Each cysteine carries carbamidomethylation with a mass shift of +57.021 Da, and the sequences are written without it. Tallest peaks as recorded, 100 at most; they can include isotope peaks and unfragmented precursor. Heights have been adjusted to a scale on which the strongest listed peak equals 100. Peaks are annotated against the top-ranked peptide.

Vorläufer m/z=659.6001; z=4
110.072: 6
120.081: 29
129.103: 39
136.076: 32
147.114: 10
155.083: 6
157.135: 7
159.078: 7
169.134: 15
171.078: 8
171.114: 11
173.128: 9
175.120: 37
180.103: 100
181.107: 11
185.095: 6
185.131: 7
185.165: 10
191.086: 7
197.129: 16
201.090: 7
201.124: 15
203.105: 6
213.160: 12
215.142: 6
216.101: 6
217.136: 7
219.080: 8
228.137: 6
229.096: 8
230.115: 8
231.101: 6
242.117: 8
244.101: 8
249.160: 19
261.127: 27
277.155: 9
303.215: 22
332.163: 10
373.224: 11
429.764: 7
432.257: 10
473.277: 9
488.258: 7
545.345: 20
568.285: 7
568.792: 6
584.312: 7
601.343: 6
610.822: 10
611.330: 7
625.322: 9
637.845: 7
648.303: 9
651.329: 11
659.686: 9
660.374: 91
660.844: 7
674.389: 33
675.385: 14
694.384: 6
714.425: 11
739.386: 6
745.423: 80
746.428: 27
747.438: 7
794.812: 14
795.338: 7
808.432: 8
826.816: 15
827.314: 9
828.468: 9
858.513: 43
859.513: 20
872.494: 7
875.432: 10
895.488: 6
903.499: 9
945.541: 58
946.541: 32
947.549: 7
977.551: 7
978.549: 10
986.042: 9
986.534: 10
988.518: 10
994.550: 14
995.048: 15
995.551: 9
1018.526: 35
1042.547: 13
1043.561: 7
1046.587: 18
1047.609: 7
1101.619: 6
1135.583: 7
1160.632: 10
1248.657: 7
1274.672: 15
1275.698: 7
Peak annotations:
imm. F	120.081
y1	175.120
b2-CH4SO	197.129
b2	261.127
y2	303.215
b3	332.163
internal PFK	373.224
y7^2	429.764
y3	432.257
y8^2	473.277
y4	545.345
b10^2	568.285
b10^2 13C	568.792
y11^2	637.845
b6	648.303
y5	674.389
y12^2	694.384
internal PFKDII	714.425
y6	745.423
y6 13C	746.428
y6 13C2	747.438
y14^2	808.432
y7	858.513
y7 13C	859.513
y15^2	872.494
y8	945.541
y8 13C	946.541
y8 13C2	947.549
y17-NH3^2	986.042
y17^2	994.550
y17^2 13C	995.048
y17^2 13C2	995.551
y9	1046.587
y10	1160.632
b11	1248.657
y11	1274.672
Call: LM(+15.99)ASTQPFKDIINNTSLAELEKR
Chance of being right: 0.99
Other possibilities: none in contention
Mods: oxidation on M2
Chemical formula: C114H191N31O38S
Matched intensity: 45%
Bond coverage: 18 of 22
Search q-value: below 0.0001
Precursor neutral mass: 2634.371 Da

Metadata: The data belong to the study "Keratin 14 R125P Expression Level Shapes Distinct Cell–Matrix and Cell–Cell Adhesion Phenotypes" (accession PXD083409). In terms of species, the sample is from Homo sapiens. Recorded for this sample: material: integrin adhesion complexes from keratinocytes; time: 72 h culture; extract: DTBP-crosslinked integrin adhesion complex isolation, in-gel trypsin digestion. The digest was prepared with trypsin. These spectra were measured on Q Exactive HF.